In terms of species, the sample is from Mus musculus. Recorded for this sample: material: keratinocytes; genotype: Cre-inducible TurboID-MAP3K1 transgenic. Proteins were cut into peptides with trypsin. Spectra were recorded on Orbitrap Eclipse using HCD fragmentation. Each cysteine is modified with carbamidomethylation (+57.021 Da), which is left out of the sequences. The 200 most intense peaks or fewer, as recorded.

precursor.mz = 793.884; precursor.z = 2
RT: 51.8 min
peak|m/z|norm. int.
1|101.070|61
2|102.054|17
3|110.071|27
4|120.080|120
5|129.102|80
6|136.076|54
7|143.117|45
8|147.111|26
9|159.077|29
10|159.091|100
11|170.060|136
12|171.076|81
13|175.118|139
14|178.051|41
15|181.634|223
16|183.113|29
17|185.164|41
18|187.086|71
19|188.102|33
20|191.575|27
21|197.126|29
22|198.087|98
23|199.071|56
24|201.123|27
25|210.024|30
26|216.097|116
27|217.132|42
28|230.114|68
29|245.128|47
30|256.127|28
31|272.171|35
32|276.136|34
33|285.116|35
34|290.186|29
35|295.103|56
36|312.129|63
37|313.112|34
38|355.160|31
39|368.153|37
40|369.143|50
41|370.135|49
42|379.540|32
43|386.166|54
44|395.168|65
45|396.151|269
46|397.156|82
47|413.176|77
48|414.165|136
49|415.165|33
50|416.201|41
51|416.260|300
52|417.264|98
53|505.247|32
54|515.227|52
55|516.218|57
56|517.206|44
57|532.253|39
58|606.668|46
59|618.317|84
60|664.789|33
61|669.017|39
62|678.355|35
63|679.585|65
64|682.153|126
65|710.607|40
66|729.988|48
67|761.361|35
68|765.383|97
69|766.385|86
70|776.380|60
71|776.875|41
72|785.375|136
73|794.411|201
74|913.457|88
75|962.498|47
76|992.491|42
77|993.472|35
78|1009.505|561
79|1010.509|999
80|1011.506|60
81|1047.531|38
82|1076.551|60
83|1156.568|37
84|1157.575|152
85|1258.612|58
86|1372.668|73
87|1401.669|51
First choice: QSNTFPFFSDGLAR
Certainty: near certain, 99%
Elemental formula: C72H103N19O22
Monoisotopic mass: 1585.7525 Da
Explained intensity: 28%
Bonds covered: 7 of 13
Observed mass: 1585.753 Da
Peak labels:
101.070 a1
120.080 F immonium
175.118 y1
188.102 a2
198.087 b2-18
199.071 b2-17
216.097 b2
312.129 b3-18
313.112 b3-17
413.176 b4-18
416.260 y4
417.264 y4+i
618.317 y6
765.383 y7
766.385 y7+i
1009.505 y9
1156.568 y10